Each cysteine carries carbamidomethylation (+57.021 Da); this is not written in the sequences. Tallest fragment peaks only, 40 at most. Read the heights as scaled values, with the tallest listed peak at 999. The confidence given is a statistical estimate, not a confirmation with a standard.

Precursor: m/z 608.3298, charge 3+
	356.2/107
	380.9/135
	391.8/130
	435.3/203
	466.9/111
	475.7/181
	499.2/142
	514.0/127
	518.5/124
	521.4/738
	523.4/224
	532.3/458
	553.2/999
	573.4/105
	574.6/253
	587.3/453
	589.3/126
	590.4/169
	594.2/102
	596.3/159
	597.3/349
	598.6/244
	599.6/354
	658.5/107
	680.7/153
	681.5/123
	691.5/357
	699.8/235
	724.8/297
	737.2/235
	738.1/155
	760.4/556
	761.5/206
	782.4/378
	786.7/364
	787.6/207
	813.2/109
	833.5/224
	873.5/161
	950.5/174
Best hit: TPVLHFSPALYSYVTK
Confidence in the match: 0.90
Runners-up: -
Modified residues: none
Molecular formula: C88H131N19O23
Monoisotopic mass: 1821.9665 Da
Bonds covered: 5 of 15
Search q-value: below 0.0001
Protein match: Guanine nucleotide-binding protein-like 1 (CGI_10002420, K1PEL4)
Position in protein: 181-196
Residues the ladder does not order: T1-P2, V3-S7, P8-A9, S12-K16
Ion assignments: 521.4 y9^2, 760.4 y6, 532.3 b10^2, 782.4 b7, 597.3 y5, 523.4 b10-H2O^2, 761.5 y6 isotope, 475.7 b9^2, 950.5 b9, 873.5 y7, 380.9 y6^2, 391.8 b7^2, 466.9 b9-H2O^2, 813.2 y14^2

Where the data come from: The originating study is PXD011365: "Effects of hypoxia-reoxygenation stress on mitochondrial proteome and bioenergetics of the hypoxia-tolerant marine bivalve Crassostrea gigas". Sample species: Magallana gigas. Sample conditions: material: gill mitochondria; extract: phosphoprotein-enriched mitochondrial proteins. Protein digestion was performed with trypsin. Fragment masses are of low resolution, good to about 0.5 m/z.